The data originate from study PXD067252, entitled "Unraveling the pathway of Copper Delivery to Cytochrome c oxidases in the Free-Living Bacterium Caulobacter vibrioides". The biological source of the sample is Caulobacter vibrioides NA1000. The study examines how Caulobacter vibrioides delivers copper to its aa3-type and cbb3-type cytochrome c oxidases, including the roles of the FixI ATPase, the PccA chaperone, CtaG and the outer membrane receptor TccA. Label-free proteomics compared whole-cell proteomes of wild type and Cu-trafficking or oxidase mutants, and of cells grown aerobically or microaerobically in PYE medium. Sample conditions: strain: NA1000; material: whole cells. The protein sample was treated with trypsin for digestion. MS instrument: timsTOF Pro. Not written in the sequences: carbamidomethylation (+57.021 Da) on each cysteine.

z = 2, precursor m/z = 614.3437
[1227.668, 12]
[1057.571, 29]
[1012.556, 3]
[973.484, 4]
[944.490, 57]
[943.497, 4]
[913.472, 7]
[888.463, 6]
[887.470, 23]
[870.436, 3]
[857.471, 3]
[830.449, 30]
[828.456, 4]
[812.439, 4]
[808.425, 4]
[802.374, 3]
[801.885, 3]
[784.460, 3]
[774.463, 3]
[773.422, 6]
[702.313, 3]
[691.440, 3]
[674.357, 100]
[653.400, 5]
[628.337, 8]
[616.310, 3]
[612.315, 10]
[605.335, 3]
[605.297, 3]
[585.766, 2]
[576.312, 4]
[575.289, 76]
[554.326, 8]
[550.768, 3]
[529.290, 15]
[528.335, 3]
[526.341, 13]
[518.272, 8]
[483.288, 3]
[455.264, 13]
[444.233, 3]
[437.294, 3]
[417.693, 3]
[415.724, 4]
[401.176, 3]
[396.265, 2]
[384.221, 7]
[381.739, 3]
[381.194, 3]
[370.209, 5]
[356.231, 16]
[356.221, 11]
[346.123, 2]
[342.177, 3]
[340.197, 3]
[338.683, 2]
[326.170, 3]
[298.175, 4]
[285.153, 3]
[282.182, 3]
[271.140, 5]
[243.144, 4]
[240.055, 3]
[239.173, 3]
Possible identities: {"AVLGGGVVGSNAAR": 0.99}
Modified residues: none; Intensity explained: 66%; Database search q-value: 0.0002; Order taken from the database: A1-V2, S10-R14
Assignments: y7 674.357, y6 575.289, y11 944.490, y9 830.449, y12 1057.571, y10 887.470, y12++ 529.290, b6 455.264, y5 518.272, b7 554.326, y8 773.422, b8 653.400, internal GGGV 271.140, y9-H2O 812.439, y9++ 415.724, internal LGGG 285.153, y10++ 444.233, prec-H2O++ 605.335, y10-NH3 870.436